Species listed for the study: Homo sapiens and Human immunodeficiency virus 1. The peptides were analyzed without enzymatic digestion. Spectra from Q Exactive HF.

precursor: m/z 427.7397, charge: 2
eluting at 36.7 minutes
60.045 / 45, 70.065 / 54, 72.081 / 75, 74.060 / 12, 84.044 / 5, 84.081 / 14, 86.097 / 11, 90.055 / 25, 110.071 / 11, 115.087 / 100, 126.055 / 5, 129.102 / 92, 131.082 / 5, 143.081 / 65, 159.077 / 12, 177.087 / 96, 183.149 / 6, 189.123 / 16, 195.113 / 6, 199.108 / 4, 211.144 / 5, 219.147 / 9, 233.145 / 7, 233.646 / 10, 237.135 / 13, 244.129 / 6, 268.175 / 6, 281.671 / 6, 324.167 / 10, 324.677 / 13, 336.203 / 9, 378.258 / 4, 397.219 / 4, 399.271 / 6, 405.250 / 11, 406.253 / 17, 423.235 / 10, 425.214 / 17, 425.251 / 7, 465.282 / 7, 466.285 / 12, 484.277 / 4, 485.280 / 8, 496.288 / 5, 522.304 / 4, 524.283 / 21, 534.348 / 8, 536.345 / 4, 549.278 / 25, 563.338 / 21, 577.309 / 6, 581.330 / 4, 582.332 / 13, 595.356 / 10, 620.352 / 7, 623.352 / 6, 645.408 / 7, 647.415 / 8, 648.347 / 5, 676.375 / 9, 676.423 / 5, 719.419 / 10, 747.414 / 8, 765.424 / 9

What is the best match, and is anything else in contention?
AATSVHVVA (confidence 98%)

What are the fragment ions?
115.087 is a2, 72.081 is imm V, 143.081 is b2, 60.045 is imm S, 549.278 is b6-H2O, 90.055 is y1, 425.214 is internal TSVH, 189.123 is y2, 324.677 is b7-H2O²⁺, 74.060 is imm T, 110.071 is imm H, 423.235 is internal SVHV, 324.167 is internal SVH, 765.424 is b8, 336.203 is internal VHV, 747.414 is b8-H2O, 425.251 is y4, 244.129 is b3, 648.347 is b7-H2O